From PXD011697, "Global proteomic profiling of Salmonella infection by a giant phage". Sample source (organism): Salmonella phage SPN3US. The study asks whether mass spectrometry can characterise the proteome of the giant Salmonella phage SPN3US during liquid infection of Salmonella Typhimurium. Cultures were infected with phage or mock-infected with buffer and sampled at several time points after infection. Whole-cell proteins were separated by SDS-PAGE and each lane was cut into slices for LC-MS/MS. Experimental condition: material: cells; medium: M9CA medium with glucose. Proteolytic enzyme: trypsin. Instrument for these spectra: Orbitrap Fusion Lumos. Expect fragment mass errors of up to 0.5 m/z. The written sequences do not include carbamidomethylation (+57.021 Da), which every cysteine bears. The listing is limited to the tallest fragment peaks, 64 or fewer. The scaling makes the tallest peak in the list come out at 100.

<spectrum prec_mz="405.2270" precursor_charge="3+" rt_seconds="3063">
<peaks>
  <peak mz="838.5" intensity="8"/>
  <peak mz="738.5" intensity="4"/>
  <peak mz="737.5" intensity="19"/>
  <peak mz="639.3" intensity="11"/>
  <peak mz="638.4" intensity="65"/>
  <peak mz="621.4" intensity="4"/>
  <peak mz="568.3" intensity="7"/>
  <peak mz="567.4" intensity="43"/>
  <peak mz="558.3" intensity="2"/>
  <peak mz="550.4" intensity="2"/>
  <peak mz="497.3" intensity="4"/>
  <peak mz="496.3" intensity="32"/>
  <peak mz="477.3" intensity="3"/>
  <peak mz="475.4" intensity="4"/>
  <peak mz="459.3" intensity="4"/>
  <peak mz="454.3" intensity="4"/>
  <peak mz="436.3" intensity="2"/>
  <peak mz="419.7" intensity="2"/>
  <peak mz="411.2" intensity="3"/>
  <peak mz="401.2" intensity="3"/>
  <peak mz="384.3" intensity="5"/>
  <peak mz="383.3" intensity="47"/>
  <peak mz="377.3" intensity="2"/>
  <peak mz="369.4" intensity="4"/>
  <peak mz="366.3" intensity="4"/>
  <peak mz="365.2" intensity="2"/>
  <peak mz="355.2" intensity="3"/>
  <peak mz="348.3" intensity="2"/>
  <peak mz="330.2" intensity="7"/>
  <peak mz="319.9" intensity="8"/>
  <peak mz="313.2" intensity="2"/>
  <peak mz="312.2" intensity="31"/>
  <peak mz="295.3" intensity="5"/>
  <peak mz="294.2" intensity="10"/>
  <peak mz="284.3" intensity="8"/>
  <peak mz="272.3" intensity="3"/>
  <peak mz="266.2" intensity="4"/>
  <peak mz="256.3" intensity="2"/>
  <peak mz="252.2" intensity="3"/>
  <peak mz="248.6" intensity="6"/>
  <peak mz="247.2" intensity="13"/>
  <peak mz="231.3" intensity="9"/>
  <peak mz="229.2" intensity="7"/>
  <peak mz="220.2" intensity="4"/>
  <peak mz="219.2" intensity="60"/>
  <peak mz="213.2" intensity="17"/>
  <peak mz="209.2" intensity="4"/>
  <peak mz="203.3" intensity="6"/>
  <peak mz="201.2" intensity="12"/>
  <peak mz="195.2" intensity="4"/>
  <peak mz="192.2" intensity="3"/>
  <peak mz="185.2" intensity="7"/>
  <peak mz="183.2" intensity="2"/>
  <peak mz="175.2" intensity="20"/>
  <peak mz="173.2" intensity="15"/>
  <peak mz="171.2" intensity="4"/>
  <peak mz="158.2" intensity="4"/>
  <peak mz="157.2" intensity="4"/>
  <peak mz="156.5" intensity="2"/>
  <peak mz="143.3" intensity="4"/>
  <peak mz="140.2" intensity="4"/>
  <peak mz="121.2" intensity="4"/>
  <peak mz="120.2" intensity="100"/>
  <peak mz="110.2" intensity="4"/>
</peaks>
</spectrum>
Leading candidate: FVETVAALAHR - 99%
Modified residues: none
Calculated monoisotopic mass: 1212.6615 Da
Error: -1.9 ppm
Bond coverage: 9 of 10
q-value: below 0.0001
Neutral mass: 1212.659 Da
Order not shown by the fragments: F1-V2
Peak assignments:
175.2 y1
312.2 y2
383.3 y3
496.3 y4
567.4 y5
284.3 y5^2
638.4 y6
319.9 y6^2
737.5 y7
369.4 y7^2
838.5 y8
247.2 b2
477.3 b4
158.2 y1-NH3
294.2 y2-H2O
365.2 y3-H2O
366.3 y3-NH3
459.3 b4-H2O
558.3 b5-H2O
219.2 a2
348.3 a3
120.2 imm F
384.3 y3 13C
497.3 y4 13C
568.3 y5 13C
639.3 y6 13C
738.5 y7 13C